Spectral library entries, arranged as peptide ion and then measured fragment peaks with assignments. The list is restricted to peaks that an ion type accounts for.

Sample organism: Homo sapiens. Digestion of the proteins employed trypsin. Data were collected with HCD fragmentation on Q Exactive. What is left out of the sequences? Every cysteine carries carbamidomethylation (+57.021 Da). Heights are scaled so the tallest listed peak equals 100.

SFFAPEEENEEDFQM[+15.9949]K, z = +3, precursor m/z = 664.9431
147.11 (3) <y1>
207.11 (100) <a2>
230.15 (6) <y2-64>
235.11 (49) <b2>
294.15 (19) <y2>
382.17 (22) <b3>
404.20 (4) <y3-18>
422.21 (4) <y3>
505.28 (6) <y4-64>
569.28 (13) <y4>
620.30 (10) <y5-64>
684.30 (11) <y5>
813.34 (11) <y6>
Confidence in the match: 99%